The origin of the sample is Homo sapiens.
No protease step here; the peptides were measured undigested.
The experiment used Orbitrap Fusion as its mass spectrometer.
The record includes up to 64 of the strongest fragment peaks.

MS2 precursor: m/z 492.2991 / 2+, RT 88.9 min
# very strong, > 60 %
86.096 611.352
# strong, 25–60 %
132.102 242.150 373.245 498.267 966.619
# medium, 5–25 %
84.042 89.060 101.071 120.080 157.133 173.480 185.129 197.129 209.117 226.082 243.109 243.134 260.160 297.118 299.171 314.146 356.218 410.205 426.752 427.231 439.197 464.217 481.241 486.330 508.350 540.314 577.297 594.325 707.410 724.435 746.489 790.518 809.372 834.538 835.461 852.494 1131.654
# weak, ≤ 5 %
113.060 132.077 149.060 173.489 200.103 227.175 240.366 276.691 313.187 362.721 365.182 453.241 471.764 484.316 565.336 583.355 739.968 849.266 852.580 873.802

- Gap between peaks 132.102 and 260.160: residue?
  Spacing 128.058 -> glutamine (Q), residue mass 128.059.

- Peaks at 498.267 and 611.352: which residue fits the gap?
  The gap amounts to 113.085; the matching residue is leucine or isoleucine (L/I) at residue mass 113.084.

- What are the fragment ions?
  132.102 [y1], 260.160 [y2], 373.245 [y3], 486.330 [y4], 185.129 [b2], 299.171 [b3], 427.231 [b4], 498.267 [b5], 611.352 [b6], 724.435 [b7], 852.494 [b8], 242.150 [y2-H2O], 243.134 [y2-NH3], 356.218 [y3-NH3], 410.205 [b4-NH3], 481.241 [b5-NH3], 594.325 [b6-NH3], 707.410 [b7-NH3], 835.461 [b8-NH3], 157.133 [a2], 583.355 [a6], 200.103 [internal QA], 227.175 [internal IL], 243.109 [internal NQ], 313.187 [internal QAI], 314.146 [internal NQA], 86.096 [immonium L/I], 101.071 [immonium Q]

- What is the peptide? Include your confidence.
  ALNQAILQL, probability 99%

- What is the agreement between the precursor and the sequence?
  theoretical_mz=492.2978; error=+2.6 ppm.